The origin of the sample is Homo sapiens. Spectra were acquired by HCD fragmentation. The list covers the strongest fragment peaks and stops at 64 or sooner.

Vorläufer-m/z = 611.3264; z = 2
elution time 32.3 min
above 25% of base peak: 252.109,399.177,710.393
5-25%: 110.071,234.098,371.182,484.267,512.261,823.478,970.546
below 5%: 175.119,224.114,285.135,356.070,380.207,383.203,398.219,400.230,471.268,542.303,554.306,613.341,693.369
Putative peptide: GGHFIPAAAPQR - almost certain, 99%
PTMs: none
Formula: C55H84N18O14
Calculated monoisotopic mass: 1220.6414 Da
Error: -2.6 ppm
Bond coverage: 9 of 11
Observed mass: 1220.638 Da
Ions assigned:
175.12 → y1
400.23 → y3
471.27 → y4
542.30 → y5
613.34 → y6
710.39 → y7
823.48 → y8
970.55 → y9
554.31 → y10^2+
252.11 → b3
399.18 → b4
512.26 → b5
383.20 → y3-NH3
693.37 → y7-NH3
234.10 → b3-H2O
224.11 → a3
371.18 → a4
484.27 → a5
285.14 → internal-HF
398.22 → internal-HFI
110.07 → imm H